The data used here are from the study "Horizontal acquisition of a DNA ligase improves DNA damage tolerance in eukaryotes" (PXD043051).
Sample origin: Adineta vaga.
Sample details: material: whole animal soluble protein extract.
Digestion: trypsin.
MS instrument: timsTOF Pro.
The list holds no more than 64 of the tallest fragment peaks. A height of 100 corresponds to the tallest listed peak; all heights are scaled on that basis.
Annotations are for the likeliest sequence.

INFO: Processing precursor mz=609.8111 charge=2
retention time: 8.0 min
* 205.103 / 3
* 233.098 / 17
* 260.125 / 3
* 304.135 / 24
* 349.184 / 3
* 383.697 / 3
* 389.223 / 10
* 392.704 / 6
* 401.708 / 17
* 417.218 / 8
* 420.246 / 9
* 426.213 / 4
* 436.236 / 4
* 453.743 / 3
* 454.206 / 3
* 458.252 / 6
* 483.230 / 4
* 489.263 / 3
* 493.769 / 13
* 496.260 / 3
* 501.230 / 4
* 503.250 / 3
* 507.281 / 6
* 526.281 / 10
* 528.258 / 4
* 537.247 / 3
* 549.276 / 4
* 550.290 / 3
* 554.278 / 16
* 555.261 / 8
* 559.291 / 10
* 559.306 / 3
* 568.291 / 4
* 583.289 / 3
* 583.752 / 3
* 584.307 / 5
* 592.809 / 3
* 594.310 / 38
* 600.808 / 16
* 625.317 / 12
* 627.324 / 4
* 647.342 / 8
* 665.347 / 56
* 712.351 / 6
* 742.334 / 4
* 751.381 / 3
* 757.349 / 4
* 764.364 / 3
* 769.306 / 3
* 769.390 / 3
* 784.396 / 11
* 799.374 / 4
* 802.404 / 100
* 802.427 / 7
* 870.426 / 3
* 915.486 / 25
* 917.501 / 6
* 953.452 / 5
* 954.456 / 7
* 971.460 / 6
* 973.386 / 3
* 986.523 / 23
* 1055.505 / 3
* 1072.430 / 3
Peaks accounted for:
ion	m/z
y4	420.246
y5	507.281
y6	594.310
y7	665.347
y8	802.404
y8^2	401.708
y9	915.486
y9^2	458.252
y10	986.523
y10^2	493.769
y11^2	559.291
b2	233.098
b3	304.135
b4	417.218
b5	554.278
b6	625.317
b7	712.351
b8	799.374
b9	870.426
b10	971.460
y5-18	489.263
y7-18	647.342
y8-18	784.396
y8-18^2	392.704
y11-18^2	550.290
b10-18	953.452
a2	205.103
a4	389.223
a5	526.281
precursor-18^2	600.808
internal SAT	260.125
Plausible peptides:
1) TMAIHASSATTK, secure, 99%
Matched intensity: 78%
Bonds covered: 10 of 11
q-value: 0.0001
Observed mass: 1217.608 Da